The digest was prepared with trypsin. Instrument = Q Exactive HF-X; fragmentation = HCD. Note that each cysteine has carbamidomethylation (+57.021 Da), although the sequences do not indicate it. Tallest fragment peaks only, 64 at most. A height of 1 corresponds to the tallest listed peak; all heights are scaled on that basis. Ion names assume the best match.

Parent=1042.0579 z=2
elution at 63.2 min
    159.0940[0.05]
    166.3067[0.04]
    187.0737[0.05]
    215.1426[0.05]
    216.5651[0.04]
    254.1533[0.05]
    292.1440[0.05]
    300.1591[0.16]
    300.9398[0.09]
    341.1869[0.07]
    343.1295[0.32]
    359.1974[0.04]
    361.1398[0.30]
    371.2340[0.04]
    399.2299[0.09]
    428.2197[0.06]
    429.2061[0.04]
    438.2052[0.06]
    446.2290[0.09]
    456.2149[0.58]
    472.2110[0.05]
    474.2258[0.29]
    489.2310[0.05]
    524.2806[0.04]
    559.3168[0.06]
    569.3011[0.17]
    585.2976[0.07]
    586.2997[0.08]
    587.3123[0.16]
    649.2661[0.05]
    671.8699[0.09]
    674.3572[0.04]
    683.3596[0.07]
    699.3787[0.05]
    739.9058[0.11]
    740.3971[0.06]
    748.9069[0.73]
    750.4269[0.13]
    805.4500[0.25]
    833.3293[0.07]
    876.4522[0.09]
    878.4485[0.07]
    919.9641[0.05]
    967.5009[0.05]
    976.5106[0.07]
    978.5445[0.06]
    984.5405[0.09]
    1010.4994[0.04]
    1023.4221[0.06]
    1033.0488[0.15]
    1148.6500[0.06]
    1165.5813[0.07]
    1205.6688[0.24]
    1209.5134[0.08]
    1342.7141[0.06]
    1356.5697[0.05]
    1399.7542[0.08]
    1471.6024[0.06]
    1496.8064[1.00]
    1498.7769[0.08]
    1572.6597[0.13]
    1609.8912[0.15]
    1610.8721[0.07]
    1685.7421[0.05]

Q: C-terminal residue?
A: Leucine or isoleucine, symbol L/I.

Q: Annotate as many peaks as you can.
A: internal-TI at 215.1426; internal-PGH at 292.1440; b4-H2O at 343.1295; internal-SGTI at 359.1974; b4 at 361.1398; internal-GILD at 399.2299; a5 at 446.2290; b5-H2O at 456.2149; b5 at 474.2258; a6 at 559.3168; b6-H2O at 569.3011; b6 at 587.3123; y12++ at 671.8699; y14-H2O++ at 739.9058; y14-NH3++ at 740.3971; y14++ at 748.9069; y6 at 750.4269; y15++ at 805.4500; b17++ at 876.4522; b9 at 878.4485; b18++ at 919.9641; b19-H2O++ at 967.5009; b19++ at 976.5106; y8 at 978.5445; y19++ at 984.5405; precursor-H2O++ at 1033.0488; y10 at 1148.6500; y11 at 1205.6688; y13 at 1399.7542; y14 at 1496.8064; y15 at 1609.8912

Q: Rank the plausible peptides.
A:
  DSGTILPGHGGILDRFDSLL: confident, 99%

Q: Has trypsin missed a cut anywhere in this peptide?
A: Missed cleavages: 1; C-terminal to R15.

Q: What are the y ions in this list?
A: y6, y8, y10, y11, y12, y13, y14, y15 and y19.

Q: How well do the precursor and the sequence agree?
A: The calculated m/z is 1042.0446, so the error is +12.8 ppm.